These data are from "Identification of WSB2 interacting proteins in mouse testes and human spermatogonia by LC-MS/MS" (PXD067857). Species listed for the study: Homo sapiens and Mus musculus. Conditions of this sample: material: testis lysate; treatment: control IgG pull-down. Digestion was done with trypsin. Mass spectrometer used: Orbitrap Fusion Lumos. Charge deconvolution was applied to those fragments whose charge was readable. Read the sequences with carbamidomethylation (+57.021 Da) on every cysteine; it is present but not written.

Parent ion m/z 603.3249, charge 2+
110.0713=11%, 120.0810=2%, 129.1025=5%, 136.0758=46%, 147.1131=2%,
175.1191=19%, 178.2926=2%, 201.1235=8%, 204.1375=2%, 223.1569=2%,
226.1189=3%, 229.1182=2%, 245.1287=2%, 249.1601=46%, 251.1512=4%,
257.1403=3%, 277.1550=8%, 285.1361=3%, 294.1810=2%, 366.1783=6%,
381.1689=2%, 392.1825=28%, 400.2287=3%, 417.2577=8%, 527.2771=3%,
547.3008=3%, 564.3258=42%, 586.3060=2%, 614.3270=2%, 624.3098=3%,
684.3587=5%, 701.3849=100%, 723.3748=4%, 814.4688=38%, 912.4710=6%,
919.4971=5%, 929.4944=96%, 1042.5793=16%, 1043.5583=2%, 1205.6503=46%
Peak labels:
* 110.0713 = imm(H)
* 120.0810 = imm(F)
* 136.0758 = imm(Y)
* 175.1191 = y(1)+
* 201.1235 = int(ID-CO)
* 223.1569 = int(IH-CO)
* 229.1182 = int(ID)
* 249.1601 = a(2)+
* 251.1512 = int(IH)
* 257.1403 = int(HF-CO)
* 277.1550 = b(2)+
* 285.1361 = int(HF)
* 366.1783 = int(DIH)
* 392.1825 = b(3)+
* 400.2287 = y(3)-NH3+
* 417.2577 = y(3)+
* 527.2771 = int(HFNK)
* 547.3008 = y(4)-NH3+
* 564.3258 = y(4)+
* 624.3098 = b(5)-H2O+
* 684.3587 = y(5)-NH3+
* 701.3849 = y(5)+
* 814.4688 = y(6)+
* 912.4710 = y(7)-NH3+
* 929.4944 = y(7)+
* 1042.5793 = y(8)+
* 1205.6503 = parent+
ID: YIDIHFNKR
Assignment confidence: 99%
Mods: none | Formula: C56H84N16O14 | Precursor mass error: -0.0 ppm | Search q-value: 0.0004 | Order taken from the database: N7-K8